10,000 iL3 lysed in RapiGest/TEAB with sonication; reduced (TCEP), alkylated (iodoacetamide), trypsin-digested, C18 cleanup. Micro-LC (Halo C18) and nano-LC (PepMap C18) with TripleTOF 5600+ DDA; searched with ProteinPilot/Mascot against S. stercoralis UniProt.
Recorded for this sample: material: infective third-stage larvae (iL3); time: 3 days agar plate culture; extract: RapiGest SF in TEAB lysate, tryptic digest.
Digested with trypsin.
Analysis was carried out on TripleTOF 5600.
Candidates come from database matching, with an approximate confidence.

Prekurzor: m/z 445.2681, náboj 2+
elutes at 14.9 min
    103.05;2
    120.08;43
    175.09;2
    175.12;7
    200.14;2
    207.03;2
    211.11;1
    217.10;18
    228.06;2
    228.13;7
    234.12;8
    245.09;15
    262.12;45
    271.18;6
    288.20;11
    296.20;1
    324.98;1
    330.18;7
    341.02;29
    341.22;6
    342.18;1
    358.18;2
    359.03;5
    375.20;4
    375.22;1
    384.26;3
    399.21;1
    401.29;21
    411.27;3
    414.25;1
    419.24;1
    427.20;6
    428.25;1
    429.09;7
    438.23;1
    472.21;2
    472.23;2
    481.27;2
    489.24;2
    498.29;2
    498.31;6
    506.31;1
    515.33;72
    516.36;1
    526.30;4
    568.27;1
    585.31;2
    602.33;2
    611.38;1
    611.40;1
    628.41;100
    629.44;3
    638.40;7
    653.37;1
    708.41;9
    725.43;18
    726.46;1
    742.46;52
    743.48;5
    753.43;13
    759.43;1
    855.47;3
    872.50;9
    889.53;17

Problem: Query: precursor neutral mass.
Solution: That works out to 888.522 Da: (m/z − 1.00728) × 2.

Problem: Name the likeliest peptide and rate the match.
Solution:
1. FNINLLR	0.99

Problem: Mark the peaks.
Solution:
120.08,imm(F)
175.12,y1+
228.13,int(NI)
234.12,a2+
245.09,b2-NH3+
262.12,b2+
271.18,y2-NH3+
288.20,y2+
341.22,int(INL)
358.18,b3-NH3+
375.20,b3+
384.26,y3-NH3+
401.29,y3+
489.24,b4+
515.33,y4+
585.31,b5-NH3+
602.33,b5+
628.41,y5+
725.43,y6-NH3+
742.46,y6+
889.53,parent+

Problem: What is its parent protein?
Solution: Galectin (A0A913IF49), residues 200 to 206 (shared; other genes: 1).

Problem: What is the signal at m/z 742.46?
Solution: m/z 742.46 represents y6+, namely the last 6 residues (NINLLR), charge 1+.

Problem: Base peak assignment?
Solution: Identity of m/z 628.41: y5+ - the last 5 residues (INLLR), charge 1+.